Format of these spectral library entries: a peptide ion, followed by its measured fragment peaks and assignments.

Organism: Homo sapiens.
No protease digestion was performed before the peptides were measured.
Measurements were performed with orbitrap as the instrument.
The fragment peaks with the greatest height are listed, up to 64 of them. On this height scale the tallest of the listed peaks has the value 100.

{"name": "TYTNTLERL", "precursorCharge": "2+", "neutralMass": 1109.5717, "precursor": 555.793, "ms2": {"84.045": [19, "imm(E-H2O)"],"84.081": 25,"86.097": [100, "imm(L/I)"],"87.055": [5, "imm(N)"],"101.071": 11,"102.055": [10, "imm(E)"],"104.054": 3,"110.072": 22,"120.081": 42,"129.066": 4,"129.102": 28,"132.102": [15, "y1"],"136.076": [64, "imm(Y)"],"159.113": 6,"165.055": 10,"166.086": 10,"169.061": 4,"173.129": 7,"182.081": 18,"187.144": [10, "internal TL-CO"],"193.097": 5,"201.123": 9,"207.113": 5,"215.138": [8, "internal TL"],"216.097": [3, "internal TN"],"218.099": 8,"233.149": 32,"237.123": [100, "a2"],"243.133": [3, "internal LE"],"249.159": 3,"251.149": 3,"265.118": [18, "b2"],"277.118": 10,"288.203": [5, "y2"],"371.168": 3,"382.216": 4,"383.197": 7,"417.247": [12, "y3"],"495.301": 4,"530.328": [9, "y4"],"539.246": 3,"573.292": 4,"619.316": 3,"631.375": [14, "y5"],"686.372": 3,"693.400": 6,"728.396": [4, "y6-NH3"],"733.380": 8,"745.419": [24, "y6"],"752.425": 3,"762.419": 25,"766.422": 6,"780.436": 20,"802.431": 4,"817.406": 3,"829.440": [6, "y7-NH3"],"845.412": 3,"846.467": [85, "y7"],"851.512": 39,"856.438": 4,"879.503": 23,"883.347": 4,"959.548": 14,"962.530": 3}}
Assignment confidence: 99%

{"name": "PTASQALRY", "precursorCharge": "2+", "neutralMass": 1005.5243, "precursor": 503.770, "ms2": {"70.061": 2,"72.081": 4,"86.097": [6, "imm(L/I)"],"97.029": 4,"105.658": 2,"116.070": 1,"120.081": 2,"136.062": 33,"136.075": [4, "imm(Y)"],"141.130": 3,"145.097": [4, "internal TA-CO"],"153.102": 1,"155.082": [1, "internal TA-H2O"],"157.096": 1,"171.112": [38, "a2"],"173.092": [3, "internal TA"],"178.072": 4,"181.097": [17, "b2-H2O"],"182.081": [2, "y1"],"199.108": [20, "b2"],"216.099": [1, "internal SQ"],"218.454": 2,"243.087": 2,"248.077": 3,"252.134": [11, "b3-H2O"],"259.169": 1,"270.145": [4, "b3"],"285.098": 11,"299.061": 2,"315.108": 1,"321.156": [1, "y2-NH3"],"327.996": 2,"338.182": [4, "y2"],"339.166": [1, "b4-H2O"],"353.121": 5,"372.024": 2,"380.590": 1,"413.233": [2, "b8(2+)"],"416.052": 5,"451.267": [5, "y3"],"453.692": 1,"461.088": 8,"522.304": [13, "y4"],"546.878": 2,"570.874": 1,"574.329": 1,"588.891": 3,"627.363": 2,"633.338": [3, "y5-NH3"],"642.896": 1,"645.366": 7,"650.362": [12, "y5"],"704.871": 1,"728.407": 2,"737.393": [48, "y6"],"745.061": 3,"746.411": 4,"790.418": [1, "y7-H2O"],"791.407": [1, "y7-NH3"],"808.431": [100, "y7"],"891.462": [8, "y8-H2O"],"909.477": [92, "y8"],"919.460": 7,"1006.531": [23, "prec"]}}
Assignment confidence: 99%